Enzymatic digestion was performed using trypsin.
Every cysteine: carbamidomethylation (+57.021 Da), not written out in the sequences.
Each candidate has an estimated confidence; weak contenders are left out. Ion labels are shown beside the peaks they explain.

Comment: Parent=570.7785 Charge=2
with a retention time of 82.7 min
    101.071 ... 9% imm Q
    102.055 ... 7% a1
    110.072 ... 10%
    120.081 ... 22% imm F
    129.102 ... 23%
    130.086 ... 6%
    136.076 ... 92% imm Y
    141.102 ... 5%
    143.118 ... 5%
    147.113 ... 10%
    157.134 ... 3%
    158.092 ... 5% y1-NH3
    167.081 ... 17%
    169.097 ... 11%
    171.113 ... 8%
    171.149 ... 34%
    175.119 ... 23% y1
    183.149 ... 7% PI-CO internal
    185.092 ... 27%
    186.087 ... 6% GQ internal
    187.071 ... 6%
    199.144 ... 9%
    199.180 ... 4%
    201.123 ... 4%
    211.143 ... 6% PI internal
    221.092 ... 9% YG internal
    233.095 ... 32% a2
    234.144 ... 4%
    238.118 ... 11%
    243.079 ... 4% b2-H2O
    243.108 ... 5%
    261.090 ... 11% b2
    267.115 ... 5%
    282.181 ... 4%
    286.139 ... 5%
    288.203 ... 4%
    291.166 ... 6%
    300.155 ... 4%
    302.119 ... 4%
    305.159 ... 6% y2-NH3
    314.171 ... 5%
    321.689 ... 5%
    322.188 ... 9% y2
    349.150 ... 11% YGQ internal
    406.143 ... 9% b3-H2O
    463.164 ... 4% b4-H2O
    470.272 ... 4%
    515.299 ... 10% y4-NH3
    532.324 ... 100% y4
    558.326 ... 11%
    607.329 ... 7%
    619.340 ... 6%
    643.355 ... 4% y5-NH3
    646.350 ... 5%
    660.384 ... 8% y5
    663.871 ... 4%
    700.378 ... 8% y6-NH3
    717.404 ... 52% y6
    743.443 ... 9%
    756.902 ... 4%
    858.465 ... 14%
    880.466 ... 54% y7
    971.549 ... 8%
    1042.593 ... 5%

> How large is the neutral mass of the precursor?
1139.542 Da. Working: subtract the proton mass 1.00728 from the m/z, then multiply by 2.

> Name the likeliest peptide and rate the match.
EMYGQPIFR, probability 0.99

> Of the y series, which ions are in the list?
y1, y2, y4, y5, y6 and y7.

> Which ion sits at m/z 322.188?
m/z 322.188 is y2: the last 2 residues (FR), charge 1+.

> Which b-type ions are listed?
b2.

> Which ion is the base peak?
Ion y4 is the peak at m/z 532.324: the last 4 residues (PIFR), charge 1+.